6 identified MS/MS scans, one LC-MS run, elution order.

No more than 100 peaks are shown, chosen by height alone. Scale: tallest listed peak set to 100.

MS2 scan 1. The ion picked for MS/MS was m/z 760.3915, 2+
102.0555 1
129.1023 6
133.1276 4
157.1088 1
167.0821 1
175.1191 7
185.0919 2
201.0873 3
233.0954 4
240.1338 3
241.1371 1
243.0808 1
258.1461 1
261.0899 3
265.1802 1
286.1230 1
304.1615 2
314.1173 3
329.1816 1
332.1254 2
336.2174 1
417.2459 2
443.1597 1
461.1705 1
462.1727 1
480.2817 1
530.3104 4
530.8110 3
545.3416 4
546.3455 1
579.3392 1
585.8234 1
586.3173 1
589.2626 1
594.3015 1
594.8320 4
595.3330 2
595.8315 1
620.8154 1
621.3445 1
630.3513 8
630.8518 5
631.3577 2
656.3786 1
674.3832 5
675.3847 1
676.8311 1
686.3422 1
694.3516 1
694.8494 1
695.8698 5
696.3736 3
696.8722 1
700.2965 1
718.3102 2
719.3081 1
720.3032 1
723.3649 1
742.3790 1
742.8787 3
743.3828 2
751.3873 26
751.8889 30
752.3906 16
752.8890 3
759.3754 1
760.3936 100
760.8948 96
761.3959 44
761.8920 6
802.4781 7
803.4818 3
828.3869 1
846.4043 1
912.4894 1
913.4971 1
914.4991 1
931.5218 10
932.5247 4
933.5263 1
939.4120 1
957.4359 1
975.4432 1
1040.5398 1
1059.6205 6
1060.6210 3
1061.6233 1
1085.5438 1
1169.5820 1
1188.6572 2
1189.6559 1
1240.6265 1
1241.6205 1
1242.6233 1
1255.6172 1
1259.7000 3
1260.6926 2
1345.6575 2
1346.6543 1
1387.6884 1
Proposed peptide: EMAEKEKEKIER (99%)
Mass error: -1.8 ppm
Bond coverage: 11 of 11
Residues the ladder does not order: none
Ions assigned:
102.0555 a1
157.1088 y1-H2O
175.1191 y1
201.0873 int. AE
233.0954 a2
240.1338 int. EK-H2O
241.1371 int. EK-H2O+i
243.0808 b2-H2O
258.1461 int. EK
261.0899 b2
304.1615 y2
314.1173 b3-H2O
329.1816 int. AEK
332.1254 b3
417.2459 y3
443.1597 b4-H2O
461.1705 b4
462.1727 b4+i
530.3104 y8^2
530.8110 y8^2+i
545.3416 y4
546.3455 y4+i
585.8234 y9-H2O^2
586.3173 y9-NH3^2
589.2626 b5
594.8320 y9^2
595.3330 y9^2+i
595.8315 y9^2+2i
621.3445 y10-H2O^2
630.3513 y10^2
630.8518 y10^2+i
631.3577 y10^2+2i
656.3786 y5-H2O
674.3832 y5
675.3847 y5+i
695.8698 y11^2
696.3736 y11^2+i
696.8722 y11^2+2i
700.2965 b6-H2O
718.3102 b6
719.3081 b6+i
751.3873 precursor-H2O^2
751.8889 precursor-NH3^2
752.3906 precursor-NH3^2+i
752.8890 precursor-NH3^2+2i
760.3936 precursor^2
760.8948 precursor^2+i
761.3959 precursor^2+2i
761.8920 precursor^2+3i
802.4781 y6
803.4818 y6+i
828.3869 b7-H2O
846.4043 b7
931.5218 y7
932.5247 y7+i
933.5263 y7+2i
957.4359 b8-H2O
975.4432 b8
1059.6205 y8
1060.6210 y8+i
1061.6233 y8+2i
1188.6572 y9
1189.6559 y9+i
1259.7000 y10
1260.6926 y10+i
1345.6575 b11
1346.6543 b11+i

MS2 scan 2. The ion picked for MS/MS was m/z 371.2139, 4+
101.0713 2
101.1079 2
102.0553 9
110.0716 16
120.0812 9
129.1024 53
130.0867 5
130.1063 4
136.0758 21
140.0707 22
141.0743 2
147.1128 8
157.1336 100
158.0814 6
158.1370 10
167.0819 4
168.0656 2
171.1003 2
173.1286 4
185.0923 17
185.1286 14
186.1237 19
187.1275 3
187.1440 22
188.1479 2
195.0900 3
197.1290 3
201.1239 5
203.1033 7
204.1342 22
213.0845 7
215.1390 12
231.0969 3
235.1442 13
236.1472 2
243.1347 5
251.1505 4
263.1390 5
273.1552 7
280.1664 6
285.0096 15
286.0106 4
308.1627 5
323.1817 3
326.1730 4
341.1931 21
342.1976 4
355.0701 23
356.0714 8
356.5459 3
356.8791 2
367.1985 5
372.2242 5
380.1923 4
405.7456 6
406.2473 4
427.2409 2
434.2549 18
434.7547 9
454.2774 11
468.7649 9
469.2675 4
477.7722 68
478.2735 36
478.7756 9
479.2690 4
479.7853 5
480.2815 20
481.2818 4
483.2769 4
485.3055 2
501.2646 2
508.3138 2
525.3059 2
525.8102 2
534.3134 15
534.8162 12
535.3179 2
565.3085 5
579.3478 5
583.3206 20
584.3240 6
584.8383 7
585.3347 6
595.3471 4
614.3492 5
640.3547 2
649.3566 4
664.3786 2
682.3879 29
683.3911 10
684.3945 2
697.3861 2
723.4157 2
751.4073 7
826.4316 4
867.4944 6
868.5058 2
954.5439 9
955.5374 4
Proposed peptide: AIETLSGKVELHGK (99%)
Mass error: +1.0 ppm
Bond coverage: 12 of 13
Residues the ladder does not order: A1-I2
Ions assigned:
101.1079 imm(K)
102.0553 imm(E)
110.0716 imm(H)
129.1024 y1-H2O
130.0867 y1-NH3
130.1063 y1-H2O+i
147.1128 y1
157.1336 a2
158.1370 a2+i
171.1003 y3^2
173.1286 int. LS-CO
185.1286 b2
186.1237 y2-H2O
187.1275 y2-H2O+i
187.1440 int. TL-CO
188.1479 int. TL-CO+i
197.1290 int. TL-H2O
201.1239 int. LS
203.1033 int. ET-CO
204.1342 y2
215.1390 int. TL
231.0969 int. ET
243.1347 int. IE
251.1505 int. LH
273.1552 int. SGK
323.1817 y3-H2O
341.1931 y3
342.1976 y3+i
356.5459 y10^3
356.8791 y10^3+i
372.2242 int. SGKV
380.1923 int. ELH
405.7456 y7^2
406.2473 y7^2+i
434.2549 y8^2
434.7547 y8^2+i
454.2774 y4
468.7649 y9-H2O^2
469.2675 y9-H2O^2+i
477.7722 y9^2
478.2735 y9^2+i
478.7756 y9^2+2i
525.3059 y10-H2O^2
525.8102 y10-H2O^2+i
534.3134 y10^2
534.8162 y10^2+i
535.3179 y10^2+2i
565.3085 y5-H2O
583.3206 y5
584.3240 y5+i
584.8383 y11^2
585.3347 y11^2+i
640.3547 y12-H2O^2
649.3566 y12^2
664.3786 y6-H2O
682.3879 y6
683.3911 y6+i
684.3945 y6+2i
697.3861 y13-NH3^2
954.5439 y9

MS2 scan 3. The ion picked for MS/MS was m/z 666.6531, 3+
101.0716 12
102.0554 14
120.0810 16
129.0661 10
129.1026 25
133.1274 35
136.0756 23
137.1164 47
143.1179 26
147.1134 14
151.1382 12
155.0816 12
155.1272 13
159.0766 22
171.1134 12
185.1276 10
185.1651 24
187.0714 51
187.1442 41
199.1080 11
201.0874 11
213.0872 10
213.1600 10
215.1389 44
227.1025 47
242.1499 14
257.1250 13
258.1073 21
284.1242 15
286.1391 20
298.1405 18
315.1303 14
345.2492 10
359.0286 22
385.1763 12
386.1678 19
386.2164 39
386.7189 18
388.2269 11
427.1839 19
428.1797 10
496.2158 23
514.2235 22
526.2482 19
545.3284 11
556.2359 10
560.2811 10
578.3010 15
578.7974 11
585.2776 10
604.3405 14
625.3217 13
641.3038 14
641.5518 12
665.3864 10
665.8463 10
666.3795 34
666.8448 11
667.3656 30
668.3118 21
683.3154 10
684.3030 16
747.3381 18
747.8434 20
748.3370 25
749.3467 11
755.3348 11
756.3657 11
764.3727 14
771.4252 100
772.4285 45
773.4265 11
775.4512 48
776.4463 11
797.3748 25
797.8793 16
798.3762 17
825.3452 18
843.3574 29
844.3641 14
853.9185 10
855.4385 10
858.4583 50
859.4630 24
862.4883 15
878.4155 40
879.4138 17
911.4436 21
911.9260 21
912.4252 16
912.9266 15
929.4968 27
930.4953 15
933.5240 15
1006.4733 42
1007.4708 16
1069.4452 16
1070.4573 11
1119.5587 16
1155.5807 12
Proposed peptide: GEAGAGAGASGGPEASPEAEVVK (99%)
Mass error: +1.8 ppm
Bond coverage: 12 of 22
Residues the ladder does not order: G1-E2, G6-A7, G8-G12, P13-E14, P17-E18, A19-E20
Ions assigned:
102.0554 imm(E)
129.1026 y1-H2O
147.1134 y1
159.0766 a2
187.0714 b2
257.1250 int. AGAG
258.1073 b3
284.1242 int. GPE
298.1405 int. PEA
315.1303 b4
345.2492 y3
386.1678 b5
386.2164 y7^2
386.7189 y7^2+i
427.1839 int. PEAE
496.2158 b7-H2O
514.2235 b7
526.2482 int. PEAEV
545.3284 y5
578.3010 y11^2
578.7974 y11^2+i
625.3217 int. PEAEVV
771.4252 y7
772.4285 y7+i
773.4265 y7+2i
825.3452 b12-H2O
843.3574 b12
844.3641 b12+i
858.4583 y8
859.4630 y8+i
929.4968 y9
930.4953 y9+i
1069.4452 b14
1070.4573 b14+i
1155.5807 y11

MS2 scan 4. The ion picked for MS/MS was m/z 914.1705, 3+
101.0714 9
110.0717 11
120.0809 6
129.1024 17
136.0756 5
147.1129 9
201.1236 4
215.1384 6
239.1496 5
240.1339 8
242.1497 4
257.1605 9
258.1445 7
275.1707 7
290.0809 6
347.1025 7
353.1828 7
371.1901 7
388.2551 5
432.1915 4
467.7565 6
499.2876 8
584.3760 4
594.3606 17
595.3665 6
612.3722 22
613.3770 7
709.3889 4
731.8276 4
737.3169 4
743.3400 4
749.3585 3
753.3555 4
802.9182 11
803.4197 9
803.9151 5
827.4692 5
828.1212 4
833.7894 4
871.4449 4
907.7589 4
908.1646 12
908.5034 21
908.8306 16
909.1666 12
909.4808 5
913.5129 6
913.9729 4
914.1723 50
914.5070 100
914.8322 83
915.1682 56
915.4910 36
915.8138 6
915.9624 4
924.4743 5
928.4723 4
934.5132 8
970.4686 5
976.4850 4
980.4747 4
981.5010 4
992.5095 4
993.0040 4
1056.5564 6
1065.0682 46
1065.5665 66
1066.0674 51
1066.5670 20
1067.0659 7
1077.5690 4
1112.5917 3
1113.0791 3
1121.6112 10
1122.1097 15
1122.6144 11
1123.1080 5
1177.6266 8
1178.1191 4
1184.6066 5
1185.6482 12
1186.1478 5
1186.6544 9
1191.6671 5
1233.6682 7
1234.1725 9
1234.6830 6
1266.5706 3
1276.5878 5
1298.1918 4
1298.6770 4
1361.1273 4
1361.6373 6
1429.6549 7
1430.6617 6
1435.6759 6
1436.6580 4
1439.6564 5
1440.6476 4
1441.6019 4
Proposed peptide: ELQKLPALKDSPTQEREELFIQK (90%)
Mass error: +3.3 ppm
Bond coverage: 8 of 22
Residues the ladder does not order: E1-Q3, P6-L8, K9-D10, S11-F20
Ions assigned:
101.0714 imm(Q)
120.0809 imm(F)
129.1024 y1-H2O
147.1129 y1
215.1384 a2
257.1605 y2-H2O
258.1445 y2-NH3
275.1707 y2
353.1828 b3-H2O
371.1901 b3
388.2551 y3
499.2876 b4
584.3760 a5
594.3606 b5-H2O
595.3665 b5-H2O+i
612.3722 b5
613.3770 b5+i
802.9182 y13^2
803.4197 y13^2+i
803.9151 y13^2+2i
908.1646 precursor-H2O^3
908.5034 precursor-H2O^3+i
908.8306 precursor-H2O^3+2i
909.1666 precursor-H2O^3+3i
909.4808 b16-NH3^2
914.1723 precursor^3
914.5070 precursor^3+i
915.9624 y15-NH3^2
924.4743 y15^2
1056.5564 y18-NH3^2
1065.0682 y18^2
1065.5665 y18^2+i
1066.0674 y18^2+2i
1066.5670 y18^2+3i
1112.5917 y19-H2O^2
1121.6112 y19^2
1122.1097 y19^2+i
1122.6144 y19^2+2i
1123.1080 y19^2+3i
1185.6482 y20^2
1186.1478 y20^2+i
1186.6544 y20^2+2i
1233.6682 b21^2
1234.1725 b21^2+i
1234.6830 b21^2+2i

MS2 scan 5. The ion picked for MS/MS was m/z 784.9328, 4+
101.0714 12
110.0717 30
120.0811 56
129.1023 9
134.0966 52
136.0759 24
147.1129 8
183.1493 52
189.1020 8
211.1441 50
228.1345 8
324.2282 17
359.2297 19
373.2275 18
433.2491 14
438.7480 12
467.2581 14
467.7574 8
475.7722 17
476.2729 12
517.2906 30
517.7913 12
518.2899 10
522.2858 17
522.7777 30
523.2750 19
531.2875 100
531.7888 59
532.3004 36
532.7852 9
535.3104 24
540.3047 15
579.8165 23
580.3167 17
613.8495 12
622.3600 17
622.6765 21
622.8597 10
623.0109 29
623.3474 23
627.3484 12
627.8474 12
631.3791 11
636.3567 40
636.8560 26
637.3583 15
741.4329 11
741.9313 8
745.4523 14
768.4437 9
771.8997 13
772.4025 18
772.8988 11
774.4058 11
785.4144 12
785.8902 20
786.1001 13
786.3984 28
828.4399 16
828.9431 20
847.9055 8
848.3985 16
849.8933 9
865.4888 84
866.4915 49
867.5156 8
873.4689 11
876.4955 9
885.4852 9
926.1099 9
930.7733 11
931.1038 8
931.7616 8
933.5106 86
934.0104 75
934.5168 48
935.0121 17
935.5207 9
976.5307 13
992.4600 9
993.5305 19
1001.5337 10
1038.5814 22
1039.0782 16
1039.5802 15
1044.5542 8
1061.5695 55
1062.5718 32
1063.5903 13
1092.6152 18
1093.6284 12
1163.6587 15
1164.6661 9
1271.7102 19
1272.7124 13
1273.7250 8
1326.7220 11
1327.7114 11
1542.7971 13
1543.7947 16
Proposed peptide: QLRHPLMGQPLPLITDYAVQPHVGTGAVK (95%)
Mass error: +0.2 ppm
Bond coverage: 16 of 28
Residues the ladder does not order: Q1-H4, P5-L6, P12-L13, T15-D16, V19-Q20, V23-V28
Ions assigned:
101.0714 a1
110.0717 imm(H)
129.1023 y1-H2O
136.0759 imm(Y)
147.1129 y1
183.1493 int. PL-CO
211.1441 int. PL
228.1345 int. VQ
324.2282 int. LPL
373.2275 b6^2
433.2491 y9^2
438.7480 b7^2
467.2581 b8^2
467.7574 b8^2+i
522.2858 b9-H2O^2
522.7777 b9-NH3^2
523.2750 b9-NH3^2+i
531.2875 b9^2
531.7888 b9^2+i
535.3104 b4
540.3047 int. PLITD
579.8165 b10^2
580.3167 b10^2+i
622.6765 y18^3
623.0109 y18^3+i
623.3474 y18^3+2i
627.3484 b11-H2O^2
627.8474 b11-NH3^2
631.3791 y7
636.3567 b11^2
636.8560 b11^2+i
637.3583 b11^2+2i
741.4329 b13^2
741.9313 b13^2+i
745.4523 b6
768.4437 y8
771.8997 y15^2
772.4025 y15^2+i
772.8988 y15^2+2i
828.4399 y16^2
828.9431 y16^2+i
865.4888 y9
866.4915 y9+i
876.4955 b7
933.5106 b8
934.5168 b8+i
935.5207 b8+2i
976.5307 y10-NH3
1038.5814 y20^2
1039.0782 y20^2+i
1039.5802 y20^2+2i
1044.5542 b9-NH3
1061.5695 b9
1062.5718 b9+i
1063.5903 b19-H2O^2
1092.6152 y11
1163.6587 y12
1164.6661 y12+i
1271.7102 b11
1272.7124 b11+i
1273.7250 b11+2i
1326.7220 y13
1542.7971 y15
1543.7947 y15+i

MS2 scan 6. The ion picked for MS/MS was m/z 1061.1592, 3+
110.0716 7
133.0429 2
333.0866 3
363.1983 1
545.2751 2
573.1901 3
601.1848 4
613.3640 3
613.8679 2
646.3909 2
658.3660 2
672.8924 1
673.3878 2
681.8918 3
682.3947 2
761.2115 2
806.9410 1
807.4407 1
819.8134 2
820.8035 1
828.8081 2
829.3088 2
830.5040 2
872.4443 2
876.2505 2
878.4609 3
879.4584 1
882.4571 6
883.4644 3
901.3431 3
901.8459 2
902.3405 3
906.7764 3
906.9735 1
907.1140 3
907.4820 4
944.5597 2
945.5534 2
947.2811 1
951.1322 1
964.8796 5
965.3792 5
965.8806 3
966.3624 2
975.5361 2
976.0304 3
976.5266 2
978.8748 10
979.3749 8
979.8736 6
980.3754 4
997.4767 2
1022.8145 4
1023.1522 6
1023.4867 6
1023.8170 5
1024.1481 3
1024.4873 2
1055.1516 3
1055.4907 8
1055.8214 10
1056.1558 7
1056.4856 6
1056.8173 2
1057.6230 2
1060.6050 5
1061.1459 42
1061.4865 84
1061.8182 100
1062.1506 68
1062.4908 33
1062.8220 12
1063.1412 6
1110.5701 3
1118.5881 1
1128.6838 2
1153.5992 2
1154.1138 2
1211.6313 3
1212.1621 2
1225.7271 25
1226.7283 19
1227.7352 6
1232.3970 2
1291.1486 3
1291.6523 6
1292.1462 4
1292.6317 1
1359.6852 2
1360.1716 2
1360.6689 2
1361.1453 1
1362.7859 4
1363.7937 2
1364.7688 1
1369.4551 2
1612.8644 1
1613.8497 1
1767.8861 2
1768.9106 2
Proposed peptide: DGC(cam)MHC(cam)DADGLHSLSYHPALNAILAVTSR (99%)
Mass error: +0.6 ppm
Bond coverage: 19 of 28
Residues the ladder does not order: G2-C3, D9-L11, S13-L14, A22-I23, L24-V26, T27-R29
Ions assigned:
110.0716 imm(H)
133.0429 imm(C(cam))
333.0866 b3
363.1983 y3
573.1901 a5
601.1848 b5
613.3640 y12^2
613.8679 y12^2+i
646.3909 y6
672.8924 y13-H2O^2
673.3878 y13-NH3^2
681.8918 y13^2
682.3947 y13^2+i
761.2115 b6
806.9410 y15^2
807.4407 y15^2+i
819.8134 b15-H2O^2
828.8081 b15^2
829.3088 b15^2+i
830.5040 y8
876.2505 b7
901.3431 b16-H2O^2
901.8459 b16-H2O^2+i
902.3405 b16-H2O^2+2i
944.5597 y9
947.2811 b8
975.5361 y18^2
976.0304 y18^2+i
976.5266 y18^2+2i
978.8748 b17^2
979.3749 b17^2+i
979.8736 b17^2+2i
980.3754 b17^2+3i
1022.8145 y28^3
1023.1522 y28^3+i
1023.4867 y28^3+2i
1023.8170 y28^3+3i
1055.1516 precursor-H2O^3
1055.4907 precursor-NH3^3
1055.8214 precursor-NH3^3+i
1056.1558 precursor-NH3^3+2i
1056.4856 precursor-NH3^3+3i
1057.6230 y10
1128.6838 y11
1153.5992 y22^2
1225.7271 y12
1226.7283 y12+i
1227.7352 y12+2i
1232.3970 b11
1291.1486 y24^2
1291.6523 y24^2+i
1292.1462 y24^2+2i
1359.6852 y25^2
1362.7859 y13
1363.7937 y13+i
1369.4551 b12
1612.8644 y15

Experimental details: Sampled organism(s): Homo sapiens. Experimental condition: extract: whole proteome; method: triplex SILAC (light/medium/heavy), basic reversed-phase fractionation, Q Exactive; silac mix: light DMSO, medium lenalidomide 1 uM, heavy lenalidomide 10 uM; fraction: 05. Proteins were proteolysed with trypsin. Precursors were fragmented using HCD.